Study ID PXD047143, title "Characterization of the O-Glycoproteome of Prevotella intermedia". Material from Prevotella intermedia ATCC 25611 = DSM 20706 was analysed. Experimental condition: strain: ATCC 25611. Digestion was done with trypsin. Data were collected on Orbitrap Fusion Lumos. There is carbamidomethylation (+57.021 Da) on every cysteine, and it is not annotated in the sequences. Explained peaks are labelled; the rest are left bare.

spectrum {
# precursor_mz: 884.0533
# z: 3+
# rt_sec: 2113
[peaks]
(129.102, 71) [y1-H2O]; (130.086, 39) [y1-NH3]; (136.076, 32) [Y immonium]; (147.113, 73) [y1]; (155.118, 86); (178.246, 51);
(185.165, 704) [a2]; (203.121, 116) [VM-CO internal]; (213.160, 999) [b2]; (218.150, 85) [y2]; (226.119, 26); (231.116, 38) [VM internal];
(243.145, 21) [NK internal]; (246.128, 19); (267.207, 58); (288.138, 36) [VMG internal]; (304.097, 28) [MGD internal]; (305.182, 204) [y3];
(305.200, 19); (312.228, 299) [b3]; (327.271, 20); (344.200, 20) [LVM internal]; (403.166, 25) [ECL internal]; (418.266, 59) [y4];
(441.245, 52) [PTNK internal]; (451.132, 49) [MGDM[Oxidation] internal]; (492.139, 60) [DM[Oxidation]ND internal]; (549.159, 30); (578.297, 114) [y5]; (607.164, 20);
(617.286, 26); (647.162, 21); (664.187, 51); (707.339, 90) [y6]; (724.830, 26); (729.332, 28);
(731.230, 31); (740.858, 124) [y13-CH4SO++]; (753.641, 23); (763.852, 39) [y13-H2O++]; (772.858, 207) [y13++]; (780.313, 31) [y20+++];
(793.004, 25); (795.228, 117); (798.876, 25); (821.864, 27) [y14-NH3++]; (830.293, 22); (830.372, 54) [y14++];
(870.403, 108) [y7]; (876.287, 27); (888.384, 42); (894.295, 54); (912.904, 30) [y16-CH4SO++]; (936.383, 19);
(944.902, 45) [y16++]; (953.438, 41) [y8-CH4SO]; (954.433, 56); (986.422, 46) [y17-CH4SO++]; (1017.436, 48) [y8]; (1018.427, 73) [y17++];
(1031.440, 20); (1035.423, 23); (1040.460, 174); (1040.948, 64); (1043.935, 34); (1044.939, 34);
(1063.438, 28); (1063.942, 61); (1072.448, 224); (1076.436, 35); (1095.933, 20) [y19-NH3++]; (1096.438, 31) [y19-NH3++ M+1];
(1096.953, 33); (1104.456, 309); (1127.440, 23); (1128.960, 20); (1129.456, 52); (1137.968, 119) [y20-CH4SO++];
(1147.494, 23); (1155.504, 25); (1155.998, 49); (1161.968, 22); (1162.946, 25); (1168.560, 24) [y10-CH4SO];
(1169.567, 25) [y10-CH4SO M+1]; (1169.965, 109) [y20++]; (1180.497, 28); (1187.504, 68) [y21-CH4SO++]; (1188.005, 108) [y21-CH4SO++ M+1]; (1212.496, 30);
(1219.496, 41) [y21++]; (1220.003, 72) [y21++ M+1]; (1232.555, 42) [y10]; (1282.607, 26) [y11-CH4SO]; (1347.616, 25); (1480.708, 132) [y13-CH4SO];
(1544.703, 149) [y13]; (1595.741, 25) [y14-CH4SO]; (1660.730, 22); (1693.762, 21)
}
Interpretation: VLVMGDM[Oxidation]NDDPTNKSM[Oxidation]YECLSAK
Estimated probability: 0.80
Next best: VLVM[Oxidation]GDMNDDPTNKSM[Oxidation]YECLSAK (confidence 0.20)
Localization is not certain.
Neutral mass: 2649.138 Da